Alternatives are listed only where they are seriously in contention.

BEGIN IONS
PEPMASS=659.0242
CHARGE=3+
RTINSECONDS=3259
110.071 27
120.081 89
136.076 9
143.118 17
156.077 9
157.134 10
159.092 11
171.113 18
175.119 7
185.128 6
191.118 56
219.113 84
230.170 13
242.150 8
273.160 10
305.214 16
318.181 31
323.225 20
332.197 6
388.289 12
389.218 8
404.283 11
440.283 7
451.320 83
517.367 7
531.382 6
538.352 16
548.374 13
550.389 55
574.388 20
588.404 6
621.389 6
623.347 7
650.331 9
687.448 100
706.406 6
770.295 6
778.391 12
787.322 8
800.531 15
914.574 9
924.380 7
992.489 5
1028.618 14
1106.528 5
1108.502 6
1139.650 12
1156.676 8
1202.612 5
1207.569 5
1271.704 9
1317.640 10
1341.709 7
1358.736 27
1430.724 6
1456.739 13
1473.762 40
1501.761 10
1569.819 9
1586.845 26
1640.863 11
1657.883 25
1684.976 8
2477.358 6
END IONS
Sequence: FAVALDSDQNNIHVK(tmtpro)
Chance of being right: 0.99
Mods: a TMTpro tag on K15; Elemental formula: C81[13C]7H140N22[15N]2O27; Monoisotopic mass: 1974.0495 Da; Error: +0.6 ppm; Explained intensity: 73%; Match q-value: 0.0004; Protein match: Transcription elongation factor SPT5 (Supt5h, A0A8I5ZR84); Residues: 582-596; Protein's organism: Rattus norvegicus; Observed mass: 1974.051 Da; Order taken from the database: F1-A2
Peak assignments: 451.320 -> y1; 550.389 -> y2; 687.448 -> y3; 800.531 -> y4; 914.574 -> y5; 1028.618 -> y6; 1156.676 -> y7; 1271.704 -> y8; 1358.736 -> y9; 1473.762 -> y10; 1586.845 -> y11; 1657.883 -> y12; 219.113 -> b2; 318.181 -> b3; 389.218 -> b4; 1139.650 -> y7-NH3; 1341.709 -> y9-NH3; 1456.739 -> y10-NH3; 1569.819 -> y11-NH3; 1640.863 -> y12-NH3; 191.118 -> a2; 143.118 -> int. AV-CO; 157.134 -> int. AL-CO; 171.113 -> int. AV; 185.128 -> int. AL; 242.150 -> int. AVA; 110.071 -> imm H; 120.081 -> imm F; 305.214 -> whole tag

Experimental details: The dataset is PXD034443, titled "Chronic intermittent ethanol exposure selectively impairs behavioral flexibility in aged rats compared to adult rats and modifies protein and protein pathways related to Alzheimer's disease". The analysed material came from Rattus norvegicus. Recorded for this sample: material: hippocampus; time: young adult (8 weeks old at start); tmt mix: ethanol gavage and water gavage rats; fraction: 20. Cleaved with trypsin. Which instrument? Q Exactive HF.